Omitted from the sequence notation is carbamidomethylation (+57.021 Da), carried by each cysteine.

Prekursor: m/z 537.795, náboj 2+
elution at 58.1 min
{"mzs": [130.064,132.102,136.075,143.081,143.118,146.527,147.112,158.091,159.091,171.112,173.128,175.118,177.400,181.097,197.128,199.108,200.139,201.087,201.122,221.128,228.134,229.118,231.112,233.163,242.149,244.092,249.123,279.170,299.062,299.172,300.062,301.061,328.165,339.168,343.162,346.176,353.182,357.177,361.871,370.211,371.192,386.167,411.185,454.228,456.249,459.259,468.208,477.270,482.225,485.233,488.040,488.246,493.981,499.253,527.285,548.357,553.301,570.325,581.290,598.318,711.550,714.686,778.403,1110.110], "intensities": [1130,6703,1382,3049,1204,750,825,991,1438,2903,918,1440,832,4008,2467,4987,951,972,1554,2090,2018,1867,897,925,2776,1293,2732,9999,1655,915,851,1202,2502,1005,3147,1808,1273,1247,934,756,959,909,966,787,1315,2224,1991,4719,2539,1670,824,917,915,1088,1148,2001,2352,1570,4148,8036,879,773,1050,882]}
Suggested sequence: AAVENLPTFL - 0.99
Modified residues: none | Formula: C50H79N11O15 | Bond coverage: 7 of 9 | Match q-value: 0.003 | From protein: Importin subunit beta-1 (Kpnb1, P70168) | Residues: 28-37 | Precursor neutral mass: 1073.575 Da | Specificity: one end was not made by the enzyme | Residues the ladder does not order: P7-T8
Fragment annotation:
y(1)	132.102
b(2)	143.081
b(3)	242.149
y(2)	279.170
internal PTF-H2O	328.165
internal ENL-H2O	339.168
internal VEN	343.162
internal PTF	346.176
b(4)-H2O	353.182
internal ENL	357.177
b(4)	371.192
internal ENLP	454.228
y(4)-H2O	459.259
b(5)-NH3	468.208
y(4)	477.270
b(5)	485.233
a(6)	570.325
b(6)-NH3	581.290
b(6)	598.318
b(8)-H2O	778.403

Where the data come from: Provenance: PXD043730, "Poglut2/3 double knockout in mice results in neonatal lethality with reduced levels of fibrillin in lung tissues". Sampled organism(s): Mus musculus. The protease here was trypsin. Recorded with HCD fragmentation (instrument: Q Exactive).